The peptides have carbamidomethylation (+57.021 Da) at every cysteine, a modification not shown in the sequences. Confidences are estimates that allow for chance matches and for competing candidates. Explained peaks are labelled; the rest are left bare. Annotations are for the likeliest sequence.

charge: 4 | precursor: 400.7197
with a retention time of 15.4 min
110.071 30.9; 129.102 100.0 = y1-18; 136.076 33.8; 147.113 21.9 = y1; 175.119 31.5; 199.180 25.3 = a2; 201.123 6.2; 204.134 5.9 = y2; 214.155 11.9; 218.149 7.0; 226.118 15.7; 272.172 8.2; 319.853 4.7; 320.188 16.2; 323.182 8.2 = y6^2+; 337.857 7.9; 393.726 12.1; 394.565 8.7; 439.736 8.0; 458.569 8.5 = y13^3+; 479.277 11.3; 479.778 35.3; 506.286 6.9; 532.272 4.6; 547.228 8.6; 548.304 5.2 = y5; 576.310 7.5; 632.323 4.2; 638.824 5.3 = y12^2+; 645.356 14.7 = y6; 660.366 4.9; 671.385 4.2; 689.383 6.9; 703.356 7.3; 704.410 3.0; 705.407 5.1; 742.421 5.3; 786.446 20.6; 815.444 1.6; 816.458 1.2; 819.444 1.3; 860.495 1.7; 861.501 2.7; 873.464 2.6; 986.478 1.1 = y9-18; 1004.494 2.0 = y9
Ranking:
  IIPGSKEETPSKEGK (99%)
PTMs: none
Monoisotopic mass: 1598.8516 Da
Matched intensity: 36%
Backbone bonds with an ion: 7 of 14
Order not fixed by the main ion series: G4-K6, E7-T9, S11-E13

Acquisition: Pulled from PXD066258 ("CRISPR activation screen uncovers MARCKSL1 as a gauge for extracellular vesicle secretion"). Sample: Homo sapiens. Proteins were proteolysed with trypsin. Fragment ions were generated by HCD.